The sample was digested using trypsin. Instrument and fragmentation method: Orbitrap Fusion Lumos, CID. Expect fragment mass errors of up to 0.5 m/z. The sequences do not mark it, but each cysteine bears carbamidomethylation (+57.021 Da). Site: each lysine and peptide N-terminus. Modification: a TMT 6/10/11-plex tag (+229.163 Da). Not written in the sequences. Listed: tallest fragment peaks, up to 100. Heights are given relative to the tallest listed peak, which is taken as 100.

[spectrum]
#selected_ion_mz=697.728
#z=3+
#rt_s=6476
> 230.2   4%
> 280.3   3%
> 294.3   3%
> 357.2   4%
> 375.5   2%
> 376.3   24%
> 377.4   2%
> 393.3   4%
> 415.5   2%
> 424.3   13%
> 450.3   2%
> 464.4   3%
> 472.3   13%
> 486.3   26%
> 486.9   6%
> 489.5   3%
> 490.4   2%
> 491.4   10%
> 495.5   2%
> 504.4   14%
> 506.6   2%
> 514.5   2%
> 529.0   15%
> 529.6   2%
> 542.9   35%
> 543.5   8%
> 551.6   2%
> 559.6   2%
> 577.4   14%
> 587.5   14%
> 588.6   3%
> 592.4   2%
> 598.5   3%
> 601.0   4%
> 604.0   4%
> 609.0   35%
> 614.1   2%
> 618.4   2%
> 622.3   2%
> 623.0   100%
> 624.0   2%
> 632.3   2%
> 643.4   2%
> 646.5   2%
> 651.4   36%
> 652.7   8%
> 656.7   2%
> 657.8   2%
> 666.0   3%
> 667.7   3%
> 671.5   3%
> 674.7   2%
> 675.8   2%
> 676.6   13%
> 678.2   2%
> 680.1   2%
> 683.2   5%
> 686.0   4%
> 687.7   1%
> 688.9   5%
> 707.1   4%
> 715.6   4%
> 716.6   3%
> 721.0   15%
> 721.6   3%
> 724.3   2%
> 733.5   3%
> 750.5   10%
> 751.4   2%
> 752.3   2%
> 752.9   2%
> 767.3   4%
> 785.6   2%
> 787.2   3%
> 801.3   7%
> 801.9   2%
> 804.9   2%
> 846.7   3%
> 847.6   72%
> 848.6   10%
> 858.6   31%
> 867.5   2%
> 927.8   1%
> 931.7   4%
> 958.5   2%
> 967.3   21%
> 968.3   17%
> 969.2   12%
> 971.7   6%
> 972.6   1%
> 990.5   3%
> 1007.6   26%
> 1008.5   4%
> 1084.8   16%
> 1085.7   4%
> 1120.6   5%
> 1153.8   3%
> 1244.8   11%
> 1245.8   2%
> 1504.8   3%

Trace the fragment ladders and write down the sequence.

Converting the precursor at m/z 697.728 (3+) to neutral mass gives 2090.162 Da.

The y ladder begins at 19.018 (water plus a proton) and is read from the C-terminus:
y1 376.3: +357.3 = K(+229.16)
y2 491.4: +115.1 = D
y3 651.4: +160.0 = C(+57.02)
y4 750.5: +99.1 = V
y5 847.6: +97.1 = P
y6 1007.6: +160.0 = C(+57.02)
y7 1120.6: +113.0 = L/I
y? 1504.8: +384.2 = a gap, not read here
From the end of the y ladder to the whole peptide (MH+): 586.4 = K(+229.16) with the terminal +229.16

We read the b series from the N-terminus, starting from a proton (1.007):
b1 587.5: +586.5 = K(+229.16) with the terminal +229.16
b3 785.6: +198.1 = tentatively P + T, or V + V, order unknown
b4 971.7: +186.1 = W
b5 1084.8: +113.1 = L/I
b6 1244.8: +160.0 = C(+57.02)

What the steps support is K{198.1}WLCPVCDK; they leave the rest open. Any L could be I.

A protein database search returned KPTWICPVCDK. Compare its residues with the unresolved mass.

Gap 198.1 -> PT (198.100)
Whole peptide: calculated 2090.163 Da, measured 2090.162.

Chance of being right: 99%
Peaks accounted for:
* 294.3 = b1++
* 376.3 = y1
* 377.4 = y1 isotope
* 424.3 = y5++
* 486.3 = b4++
* 491.4 = y2
* 504.4 = y6++
* 542.9 = b5++
* 587.5 = b1
* 588.6 = b1 isotope
* 623.0 = b6++
* 651.4 = y3
* 671.5 = b7++
* 721.0 = b8++
* 733.5 = y4-NH3
* 750.5 = y4
* 751.4 = y4 isotope
* 752.9 = y10++
* 785.6 = b3
* 801.3 = b9++
* 847.6 = y5
* 848.6 = y5 isotope
* 858.6 = b10++
* 971.7 = b4
* 972.6 = b4 isotope
* 990.5 = y6-NH3
* 1007.6 = y6
* 1008.5 = y6 isotope
* 1084.8 = b5
* 1085.7 = b5 isotope
* 1120.6 = y7
* 1244.8 = b6
* 1245.8 = b6 isotope
* 1504.8 = y10